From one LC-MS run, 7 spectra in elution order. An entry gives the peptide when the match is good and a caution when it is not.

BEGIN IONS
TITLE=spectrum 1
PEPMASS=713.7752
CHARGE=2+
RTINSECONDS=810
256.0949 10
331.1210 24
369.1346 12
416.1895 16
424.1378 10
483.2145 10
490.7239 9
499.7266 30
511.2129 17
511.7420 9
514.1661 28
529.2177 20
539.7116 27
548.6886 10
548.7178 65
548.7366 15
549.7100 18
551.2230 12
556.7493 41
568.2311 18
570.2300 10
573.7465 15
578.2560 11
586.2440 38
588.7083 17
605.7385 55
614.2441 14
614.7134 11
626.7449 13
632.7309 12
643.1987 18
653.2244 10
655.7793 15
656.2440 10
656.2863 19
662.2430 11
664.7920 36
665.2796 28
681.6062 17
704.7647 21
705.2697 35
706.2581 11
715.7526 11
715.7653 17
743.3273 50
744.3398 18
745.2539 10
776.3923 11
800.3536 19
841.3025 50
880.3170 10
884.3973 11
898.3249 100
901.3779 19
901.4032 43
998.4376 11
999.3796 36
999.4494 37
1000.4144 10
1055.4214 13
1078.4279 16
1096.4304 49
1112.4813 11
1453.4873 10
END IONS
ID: SENPTGPTEGS[+79.9663]DR, 99%
Explained intensity: 66% | Protein match: Lysophosphatidic acid receptor 1 (LPAR1, Q92633) | Order taken from the database: S1-E2, P7-T8, G10-R13
Matched peaks:
m/z 514.1661: y4
m/z 643.1987: y5 +E
m/z 841.3025: y7 +PT
m/z 898.3249: y8 +G
m/z 999.3796: y9 +T
m/z 1096.4304: y10 +P
m/z 548.7178: y10^2
m/z 605.7385: y11^2 +N
m/z 331.1210: b3 +SEN
m/z 529.2177: b5 +PT
m/z 586.2440: b6 +G
m/z 416.1895: y4-H3PO4
m/z 743.3273: y7-H3PO4
m/z 800.3536: y8-H3PO4
m/z 880.3170: y8-H2O
m/z 901.4032: y9-H3PO4
m/z 998.4376: y10-H3PO4
m/z 1078.4279: y10-H2O
m/z 499.7266: y10-H3PO4^2
m/z 539.7116: y10-H2O^2
m/z 1112.4813: y11-H3PO4
m/z 556.7493: y11-H3PO4^2
m/z 511.2129: b5-H2O
m/z 568.2311: b6-H2O
m/z 665.2796: b7-H2O
m/z 664.7920: precursor-H3PO4^2
m/z 704.7647: precursor-H2O^2
m/z 705.2697: precursor-NH3^2

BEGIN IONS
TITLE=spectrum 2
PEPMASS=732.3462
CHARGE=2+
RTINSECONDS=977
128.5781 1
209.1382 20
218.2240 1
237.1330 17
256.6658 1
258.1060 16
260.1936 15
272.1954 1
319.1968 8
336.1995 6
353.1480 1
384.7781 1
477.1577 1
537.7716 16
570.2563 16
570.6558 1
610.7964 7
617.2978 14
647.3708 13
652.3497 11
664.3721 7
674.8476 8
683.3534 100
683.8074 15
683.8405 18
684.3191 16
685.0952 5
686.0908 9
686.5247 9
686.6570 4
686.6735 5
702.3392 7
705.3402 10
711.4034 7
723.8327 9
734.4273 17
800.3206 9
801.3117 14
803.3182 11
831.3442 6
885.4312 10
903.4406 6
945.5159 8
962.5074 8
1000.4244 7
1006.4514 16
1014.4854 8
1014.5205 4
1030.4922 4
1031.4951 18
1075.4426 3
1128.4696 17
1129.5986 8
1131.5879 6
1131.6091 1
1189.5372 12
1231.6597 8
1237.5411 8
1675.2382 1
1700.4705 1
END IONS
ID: HVVQSIS[+79.9663]TQQEK, 60%; alternatively HVVQSIST[+79.9663]QQEK, 30%
Protein match: ATP synthase peripheral stalk subunit b, mitochondrial (ATP5PB, P24539)
Matched peaks under the best match:
m/z 800.3206: y6
m/z 1000.4244: y8 +SI
m/z 1128.4696: y9 +Q
m/z 237.1330: b2 +HV
m/z 336.1995: b3 +V
m/z 664.3721: b6 +QSI
m/z 702.3392: y6-H3PO4
m/z 962.5074: b9-H3PO4
m/z 209.1382: a2
m/z 683.3534: precursor-H3PO4^2
m/z 723.8327: precursor-NH3^2

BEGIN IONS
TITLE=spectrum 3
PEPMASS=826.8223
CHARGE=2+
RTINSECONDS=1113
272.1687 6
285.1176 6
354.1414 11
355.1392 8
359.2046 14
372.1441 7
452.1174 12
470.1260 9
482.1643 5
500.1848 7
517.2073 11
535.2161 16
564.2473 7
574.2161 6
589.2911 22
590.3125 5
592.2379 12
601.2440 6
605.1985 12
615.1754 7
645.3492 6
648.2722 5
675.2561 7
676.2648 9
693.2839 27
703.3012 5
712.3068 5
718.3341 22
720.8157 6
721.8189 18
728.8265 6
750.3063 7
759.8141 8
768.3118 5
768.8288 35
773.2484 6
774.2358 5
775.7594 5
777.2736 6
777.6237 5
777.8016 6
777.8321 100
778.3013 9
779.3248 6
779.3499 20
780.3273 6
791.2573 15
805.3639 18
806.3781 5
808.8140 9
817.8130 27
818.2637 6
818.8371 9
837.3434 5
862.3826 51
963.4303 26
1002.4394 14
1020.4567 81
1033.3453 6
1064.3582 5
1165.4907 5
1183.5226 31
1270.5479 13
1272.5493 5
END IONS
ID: GGS[+79.9663]TSYGTGSETESPR, 85%; alternatively GGST[+79.9663]SYGTGSETESPR, 15%
Explained intensity: 66% | Protein match: Fibrinogen alpha chain (FGA, P02671) | Order taken from the database: G1-T4, T12-E13, P15-R16
Matched peaks under the best match:
m/z 272.1687: y2 +PR
m/z 359.2046: y3 +S
m/z 589.2911: y5 +TE
m/z 718.3341: y6 +E
m/z 805.3639: y7 +S
m/z 862.3826: y8 +G
m/z 963.4303: y9 +T
m/z 1020.4567: y10 +G
m/z 1183.5226: y11 +Y
m/z 1270.5479: y12 +S
m/z 470.1260: b5
m/z 791.2573: b8 +YGT
m/z 1064.3582: b11 +GSE
m/z 1002.4394: y10-H2O
m/z 1165.4907: y11-H2O
m/z 720.8157: y14-H3PO4^2
m/z 285.1176: b4-H3PO4
m/z 372.1441: b5-H3PO4
m/z 452.1174: b5-H2O
m/z 535.2161: b6-H3PO4
m/z 615.1754: b6-H2O
m/z 592.2379: b7-H3PO4
m/z 693.2839: b8-H3PO4
m/z 773.2484: b8-H2O
m/z 750.3063: b9-H3PO4
m/z 837.3434: b10-H3PO4
m/z 777.8321: precursor-H3PO4^2
m/z 817.8130: precursor-H2O^2

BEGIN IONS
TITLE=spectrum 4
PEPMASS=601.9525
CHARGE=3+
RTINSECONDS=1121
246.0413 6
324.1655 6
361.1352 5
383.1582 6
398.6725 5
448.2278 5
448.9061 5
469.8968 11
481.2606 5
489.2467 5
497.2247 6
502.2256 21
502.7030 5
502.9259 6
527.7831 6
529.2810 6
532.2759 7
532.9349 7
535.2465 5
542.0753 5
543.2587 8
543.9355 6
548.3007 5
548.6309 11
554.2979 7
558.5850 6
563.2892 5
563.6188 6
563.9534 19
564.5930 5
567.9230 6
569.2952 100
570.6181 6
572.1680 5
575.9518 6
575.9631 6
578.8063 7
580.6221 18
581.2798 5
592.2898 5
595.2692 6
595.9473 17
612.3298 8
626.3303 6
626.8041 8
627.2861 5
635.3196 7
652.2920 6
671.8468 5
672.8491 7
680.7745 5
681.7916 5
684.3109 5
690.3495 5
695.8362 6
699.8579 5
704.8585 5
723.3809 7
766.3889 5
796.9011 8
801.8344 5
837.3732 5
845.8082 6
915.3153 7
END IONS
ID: LSVHDM[+15.9949]KPLDS[+79.9663]PGRR, 90%
Explained intensity: 39% | Protein match: Thyroid receptor-interacting protein 11 (TRIP11, Q15643) | Order taken from the database: L1-V3, M6-D10, S11-R15
Matched peaks:
m/z 652.2920: y5
m/z 626.8041: y10^2
m/z 684.3109: y11^2 +D
m/z 502.2256: y12^3 +H
m/z 635.3196: y11-H3PO4^2
m/z 796.9011: y14-H3PO4^2
m/z 837.3732: y14-NH3^2
m/z 766.3889: b14-H3PO4^2
m/z 569.2952: precursor-H3PO4^3
m/z 580.6221: precursor-CH4SO^3
m/z 595.9473: precursor-H2O^3
m/z 324.1655: int SVH

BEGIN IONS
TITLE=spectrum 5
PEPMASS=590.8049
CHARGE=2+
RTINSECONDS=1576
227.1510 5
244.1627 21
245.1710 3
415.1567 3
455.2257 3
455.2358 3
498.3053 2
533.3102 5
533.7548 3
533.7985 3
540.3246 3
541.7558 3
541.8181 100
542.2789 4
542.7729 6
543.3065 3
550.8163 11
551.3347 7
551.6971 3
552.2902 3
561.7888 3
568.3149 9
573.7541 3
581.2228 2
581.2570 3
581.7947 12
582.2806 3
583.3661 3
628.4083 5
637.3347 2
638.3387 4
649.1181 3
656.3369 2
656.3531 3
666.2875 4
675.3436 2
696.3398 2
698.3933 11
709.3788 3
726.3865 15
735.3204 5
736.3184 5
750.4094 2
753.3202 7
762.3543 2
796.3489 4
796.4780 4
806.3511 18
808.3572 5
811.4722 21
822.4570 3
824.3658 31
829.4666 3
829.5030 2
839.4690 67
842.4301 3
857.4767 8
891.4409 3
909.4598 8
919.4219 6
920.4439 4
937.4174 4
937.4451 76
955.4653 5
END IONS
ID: RTQS[+79.9663]LSALPK, 80%; alternatively RT[+79.9663]QSLSALPK, 20%
Protein match: Protein capicua homolog (CIC, Q96RK0)
Matched peaks under the best match:
m/z 244.1627: y2 +PK
m/z 628.4083: y6
m/z 666.2875: b5
m/z 753.3202: b6 +S
m/z 824.3658: b7 +A
m/z 937.4451: b8 +L
m/z 455.2358: b4-H3PO4
m/z 568.3149: b5-H3PO4
m/z 735.3204: b6-H2O
m/z 726.3865: b7-H3PO4
m/z 806.3511: b7-H2O
m/z 839.4690: b8-H3PO4
m/z 919.4219: b8-H2O
m/z 541.8181: precursor-H3PO4^2
m/z 581.7947: precursor-H2O^2
m/z 582.2806: precursor-NH3^2

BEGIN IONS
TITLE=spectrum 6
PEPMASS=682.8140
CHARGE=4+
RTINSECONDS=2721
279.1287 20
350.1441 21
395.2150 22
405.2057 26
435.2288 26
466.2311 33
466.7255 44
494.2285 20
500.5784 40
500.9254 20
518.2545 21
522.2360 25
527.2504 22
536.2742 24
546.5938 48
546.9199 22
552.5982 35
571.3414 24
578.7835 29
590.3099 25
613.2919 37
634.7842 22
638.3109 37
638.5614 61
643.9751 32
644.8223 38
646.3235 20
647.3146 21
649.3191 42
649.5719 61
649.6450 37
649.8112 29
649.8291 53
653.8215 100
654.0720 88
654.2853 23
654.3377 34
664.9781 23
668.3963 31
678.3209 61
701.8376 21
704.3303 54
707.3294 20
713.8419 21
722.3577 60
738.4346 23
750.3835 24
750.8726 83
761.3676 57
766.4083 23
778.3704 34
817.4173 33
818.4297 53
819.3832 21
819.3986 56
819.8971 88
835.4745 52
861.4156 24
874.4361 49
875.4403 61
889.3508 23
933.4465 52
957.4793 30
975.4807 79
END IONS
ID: GPSHPLDLGTSS[+79.9663]PNTSQIHWTPYR, 75%; alternatively GPSHPLDLGTS[+79.9663]SPNTSQIHWTPYR, 15%
Protein match: Vinexin (SORBS3, O60504)
Matched peaks under the best match:
m/z 435.2288: y3 +PYR
m/z 536.2742: y4 +T
m/z 722.3577: y5 +W
m/z 644.8223: y10^2
m/z 701.8376: y11^2 +N
m/z 750.3835: y12^2 +P
m/z 500.5784: y12^3
m/z 704.3303: b7
m/z 817.4173: b8 +L
m/z 874.4361: b9 +G
m/z 975.4807: b10 +T
m/z 957.4793: b10-H2O
m/z 678.3209: precursor-H2O^4

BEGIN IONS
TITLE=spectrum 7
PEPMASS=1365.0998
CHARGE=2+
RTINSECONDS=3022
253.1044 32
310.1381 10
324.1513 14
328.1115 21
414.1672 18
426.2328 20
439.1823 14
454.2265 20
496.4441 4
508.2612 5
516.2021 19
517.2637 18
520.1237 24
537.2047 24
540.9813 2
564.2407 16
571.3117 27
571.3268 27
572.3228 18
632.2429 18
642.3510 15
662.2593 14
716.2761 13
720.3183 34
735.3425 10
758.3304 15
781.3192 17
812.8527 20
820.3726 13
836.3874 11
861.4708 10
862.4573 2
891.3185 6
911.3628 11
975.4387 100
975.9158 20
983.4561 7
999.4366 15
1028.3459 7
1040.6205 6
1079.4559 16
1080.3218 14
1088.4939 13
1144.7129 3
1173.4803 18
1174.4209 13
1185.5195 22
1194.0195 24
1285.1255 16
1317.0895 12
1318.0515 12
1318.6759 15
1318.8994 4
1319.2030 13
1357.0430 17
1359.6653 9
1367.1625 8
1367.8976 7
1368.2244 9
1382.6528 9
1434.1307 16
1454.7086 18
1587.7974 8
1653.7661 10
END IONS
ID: NLDPDPEPPSPDS[+79.9663]PTETFAAPAEVR, 25%; alternatively NLDPDPEPPSPDSPTET[+79.9663]FAAPAEVR, 15%; alternatively NLDPDPEPPS[+79.9663]PDSPTETFAAPAEVR, 15%; alternatively NLDPDPEPPSPDSPT[+79.9663]ETFAAPAEVR, 5%
Matched peaks under the best match:
m/z 571.3268: y5
m/z 642.3510: y6 +A
m/z 1194.0195: y22^2
m/z 975.4387: b9
m/z 1079.4559: y20-NH3^2
m/z 1185.5195: y22-NH3^2
m/z 310.1381: int PDP
m/z 328.1115: int DPD
m/z 439.1823: int PDPE

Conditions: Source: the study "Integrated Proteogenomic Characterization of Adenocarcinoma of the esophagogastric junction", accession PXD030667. Sample source (organism): Homo sapiens. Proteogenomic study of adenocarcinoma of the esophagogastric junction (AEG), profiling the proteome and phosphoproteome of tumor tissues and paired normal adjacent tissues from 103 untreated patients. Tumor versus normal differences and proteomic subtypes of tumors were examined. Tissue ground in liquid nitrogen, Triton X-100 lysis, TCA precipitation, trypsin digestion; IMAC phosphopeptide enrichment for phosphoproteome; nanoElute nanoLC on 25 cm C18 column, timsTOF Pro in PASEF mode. Proteins were digested with trypsin.